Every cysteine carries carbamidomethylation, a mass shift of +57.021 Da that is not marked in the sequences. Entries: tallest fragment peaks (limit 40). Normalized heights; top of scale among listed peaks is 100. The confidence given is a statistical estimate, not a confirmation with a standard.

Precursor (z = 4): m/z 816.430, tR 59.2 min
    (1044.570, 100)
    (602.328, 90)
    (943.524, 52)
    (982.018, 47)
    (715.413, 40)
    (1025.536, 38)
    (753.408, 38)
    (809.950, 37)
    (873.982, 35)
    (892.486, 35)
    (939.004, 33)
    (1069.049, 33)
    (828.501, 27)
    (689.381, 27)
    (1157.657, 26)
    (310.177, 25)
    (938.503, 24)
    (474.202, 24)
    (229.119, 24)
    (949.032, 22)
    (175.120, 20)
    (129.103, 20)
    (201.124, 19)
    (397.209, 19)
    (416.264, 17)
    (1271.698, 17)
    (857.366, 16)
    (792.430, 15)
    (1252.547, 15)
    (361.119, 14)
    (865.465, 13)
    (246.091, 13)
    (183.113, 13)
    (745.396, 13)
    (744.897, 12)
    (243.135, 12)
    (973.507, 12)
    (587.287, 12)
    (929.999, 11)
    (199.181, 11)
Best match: HPFASSRFLQPVHKIDMNLTDLLGELQR
P(correct): 0.90
Molecular formula: C146H232N42O41S; Cleavages seen: 9 of 27; Protein: Protein transport protein Sec23B (SEC23B, Q15437); Protein positions: 224-251; Protein's organism: Homo sapiens; Precursor neutral mass: 3261.691 Da; Stretches of unproven order: H1-M17, G24-E25, L26-Q27
Labelled peaks:
m/z 175.120: y1
m/z 416.264: y3
m/z 602.328: y5
m/z 715.413: y6
m/z 828.501: y7
m/z 943.524: y8
m/z 1044.570: y9
m/z 1157.657: y10
m/z 1271.698: y11
m/z 1025.536: b9-H2O
m/z 361.119: internal DMN
m/z 474.202: internal IDMN

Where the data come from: Source species: Homo sapiens. Dissociation method: HCD.